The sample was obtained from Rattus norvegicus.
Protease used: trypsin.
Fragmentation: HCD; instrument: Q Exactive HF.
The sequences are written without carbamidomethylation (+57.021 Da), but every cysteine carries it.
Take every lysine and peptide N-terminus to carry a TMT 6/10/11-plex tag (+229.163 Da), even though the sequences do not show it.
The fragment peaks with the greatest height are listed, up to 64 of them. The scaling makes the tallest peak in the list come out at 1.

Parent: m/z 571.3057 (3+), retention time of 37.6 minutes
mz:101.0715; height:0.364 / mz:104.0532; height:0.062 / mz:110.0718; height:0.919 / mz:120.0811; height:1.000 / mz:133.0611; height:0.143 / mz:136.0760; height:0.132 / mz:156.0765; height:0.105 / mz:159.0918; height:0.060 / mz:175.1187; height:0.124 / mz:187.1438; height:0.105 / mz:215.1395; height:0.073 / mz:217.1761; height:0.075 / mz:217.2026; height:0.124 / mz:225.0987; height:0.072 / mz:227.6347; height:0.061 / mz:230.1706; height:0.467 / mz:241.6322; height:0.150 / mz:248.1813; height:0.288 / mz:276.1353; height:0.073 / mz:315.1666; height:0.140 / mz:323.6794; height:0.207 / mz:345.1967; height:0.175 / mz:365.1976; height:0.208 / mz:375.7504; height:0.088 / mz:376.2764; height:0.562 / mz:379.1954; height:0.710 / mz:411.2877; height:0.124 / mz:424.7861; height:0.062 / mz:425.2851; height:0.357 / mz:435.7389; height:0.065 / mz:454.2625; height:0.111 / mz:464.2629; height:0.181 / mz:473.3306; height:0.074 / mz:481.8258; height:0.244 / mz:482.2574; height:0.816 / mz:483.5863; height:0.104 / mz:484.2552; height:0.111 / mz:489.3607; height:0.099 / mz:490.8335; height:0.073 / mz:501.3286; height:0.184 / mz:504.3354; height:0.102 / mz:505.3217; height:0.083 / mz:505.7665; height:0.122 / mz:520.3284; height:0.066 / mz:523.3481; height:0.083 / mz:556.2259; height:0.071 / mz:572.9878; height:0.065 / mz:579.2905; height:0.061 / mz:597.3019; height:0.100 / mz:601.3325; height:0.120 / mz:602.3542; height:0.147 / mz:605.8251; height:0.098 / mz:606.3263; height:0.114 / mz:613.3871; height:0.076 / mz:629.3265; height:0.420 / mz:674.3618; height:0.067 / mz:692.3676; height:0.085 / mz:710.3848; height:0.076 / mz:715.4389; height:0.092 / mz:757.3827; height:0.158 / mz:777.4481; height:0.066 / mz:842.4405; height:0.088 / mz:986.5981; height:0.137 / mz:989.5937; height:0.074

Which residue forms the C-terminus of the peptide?
N, asparagine.

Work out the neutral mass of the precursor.
Computed: 1710.895 Da. Method: (m/z − 1.00728) × 3.

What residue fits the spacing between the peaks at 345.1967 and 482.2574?
The gap amounts to 137.0607; the matching residue is histidine (H) at residue mass 137.0589.

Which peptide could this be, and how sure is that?
DHFQLGTLSHTLN - confident, 98%

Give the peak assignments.
101.07 = imm. Q, 110.07 = imm. H, 120.08 = imm. F, 133.06 = y1, 187.14 = internal-TL-28, 215.14 = internal-TL, 225.10 = internal-SH, 230.17 = cleaved tag, 241.63 = b2(2+), 276.14 = internal-FQ, 315.17 = b3(2+), 345.20 = b1, 379.20 = b4(2+), 435.74 = b5(2+), 454.26 = a2, 482.26 = b2, 484.26 = y4, 505.77 = b7-18(2+), 601.33 = a3, 605.83 = b9-18(2+), 606.33 = b9-18(2+)+i, 629.33 = b3, 674.36 = b10-18(2+), 757.38 = b4, 842.44 = y8

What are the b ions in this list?
b1, b2, b3, b4 and b5.

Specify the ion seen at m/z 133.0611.
It is y1 at m/z 133.0611: the last residue (N), charge 1+.